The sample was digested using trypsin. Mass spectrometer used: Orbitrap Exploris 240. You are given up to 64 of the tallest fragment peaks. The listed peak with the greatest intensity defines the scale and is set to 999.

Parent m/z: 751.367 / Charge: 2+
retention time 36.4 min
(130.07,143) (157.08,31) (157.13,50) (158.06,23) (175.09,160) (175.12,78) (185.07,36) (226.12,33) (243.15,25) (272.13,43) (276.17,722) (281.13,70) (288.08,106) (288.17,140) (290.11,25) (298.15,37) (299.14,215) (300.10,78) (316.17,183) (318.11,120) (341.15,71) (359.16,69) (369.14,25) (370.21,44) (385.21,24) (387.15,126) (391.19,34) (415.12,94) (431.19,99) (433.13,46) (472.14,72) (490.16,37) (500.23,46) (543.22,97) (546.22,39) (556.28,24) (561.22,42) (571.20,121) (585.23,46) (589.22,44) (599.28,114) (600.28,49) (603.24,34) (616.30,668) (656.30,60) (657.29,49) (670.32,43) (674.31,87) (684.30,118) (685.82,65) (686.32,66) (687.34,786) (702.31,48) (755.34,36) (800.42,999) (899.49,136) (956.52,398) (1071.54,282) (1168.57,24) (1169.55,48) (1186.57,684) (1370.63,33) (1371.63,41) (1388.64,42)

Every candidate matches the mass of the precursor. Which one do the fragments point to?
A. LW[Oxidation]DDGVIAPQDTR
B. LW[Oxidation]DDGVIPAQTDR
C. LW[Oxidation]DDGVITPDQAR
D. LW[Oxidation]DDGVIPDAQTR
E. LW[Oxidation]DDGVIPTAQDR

Select A (LW[Oxidation]DDGVIAPQDTR). Number of matched b and y ions: 16 for A, 14 for B, 13 for C, 14 for D and 13 for E.

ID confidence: 0.90
Identified fragments: y1+ +R (175.12), y2+ +T (276.17), y3+ +D (391.19), y5+ +PQ (616.30), y6+ +A (687.34), y7+ +I (800.42), y8+ +V (899.49), y9+ +G (956.52), y10+ +D (1071.54), y11+ +D (1186.57), y12+ +W[Oxidation] (1388.64), b2+ +LW[Oxidation] (316.17), b3+ +D (431.19), b4+ +D (546.22), b5+ +G (603.24), b6+ +V (702.31), y5-NH3+ (599.28), y6-NH3+ (670.32), y11-H2O+ (1168.57), y12-H2O+ (1370.63), y12-H2O++ (685.82), b2-H2O+ (298.15), b5-H2O+ (585.23), b6-H2O+ (684.30), a2+ (288.17), a6+ (674.31), internal-PQ (226.12), internal-DDG (288.08), internal-W[Oxidation]D-CO (290.11), internal-W[Oxidation]D (318.11), internal-PQD (341.15), internal-DGVI (385.21), internal-DDGV (387.15), internal-W[Oxidation]DD (433.13), internal-W[Oxidation]DDG (490.16), y12-H2O++ 13C (686.32), y12-H2O+ 13C (1371.63)